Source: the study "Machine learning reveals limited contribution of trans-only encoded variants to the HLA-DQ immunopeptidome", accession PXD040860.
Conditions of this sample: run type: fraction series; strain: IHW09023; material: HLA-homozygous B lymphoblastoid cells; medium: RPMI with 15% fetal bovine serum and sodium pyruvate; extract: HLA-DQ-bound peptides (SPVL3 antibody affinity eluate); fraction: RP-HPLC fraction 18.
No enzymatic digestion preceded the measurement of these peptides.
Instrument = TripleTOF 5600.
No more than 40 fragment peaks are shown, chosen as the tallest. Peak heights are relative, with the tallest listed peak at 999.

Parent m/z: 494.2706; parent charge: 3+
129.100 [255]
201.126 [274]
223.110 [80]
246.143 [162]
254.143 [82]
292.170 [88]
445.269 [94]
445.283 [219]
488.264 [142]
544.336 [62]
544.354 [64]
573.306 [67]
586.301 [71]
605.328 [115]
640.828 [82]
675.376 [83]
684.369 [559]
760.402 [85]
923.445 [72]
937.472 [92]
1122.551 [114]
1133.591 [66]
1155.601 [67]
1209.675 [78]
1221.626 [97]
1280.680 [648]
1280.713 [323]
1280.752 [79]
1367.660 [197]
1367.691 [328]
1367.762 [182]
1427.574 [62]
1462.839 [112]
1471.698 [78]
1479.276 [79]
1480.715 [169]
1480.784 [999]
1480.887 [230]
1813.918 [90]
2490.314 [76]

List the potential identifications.
LSASYKADTVAKVQ (99%)

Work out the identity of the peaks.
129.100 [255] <none>
201.126 [274] <b(2)>
223.110 [80] <none>
246.143 [162] <y(2)>
254.143 [82] <b(3)-18>
292.170 [88] <int YK>
445.269 [94] <none>
445.283 [219] <y(4)>
488.264 [142] <parent-18(3+)>
544.336 [62] <none>
544.354 [64] <y(5)>
573.306 [67] <none>
586.301 [71] <none>
605.328 [115] <y(11)(2+)>
640.828 [82] <y(12)(2+)>
675.376 [83] <y(13)-18(2+)>
684.369 [559] <y(13)(2+)>
760.402 [85] <y(7)>
923.445 [72] <none>
937.472 [92] <b(9)>
1122.551 [114] <none>
1133.591 [66] <none>
1155.601 [67] <none>
1209.675 [78] <y(11)>
1221.626 [97] <none>
1280.680 [648] <y(12)>
1280.713 [323] <none>
1280.752 [79] <none>
1367.660 [197] <none>
1367.691 [328] <y(13)>
1367.762 [182] <none>
1427.574 [62] <none>
1462.839 [112] <none>
1471.698 [78] <none>
1479.276 [79] <none>
1480.715 [169] <none>
1480.784 [999] <none>
1480.887 [230] <none>
1813.918 [90] <none>
2490.314 [76] <none>

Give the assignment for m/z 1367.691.
The peak at m/z 1367.691 is y(13): the last 13 residues (SASYKADTVAKVQ), charge 1+.

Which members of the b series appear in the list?
b2 and b9.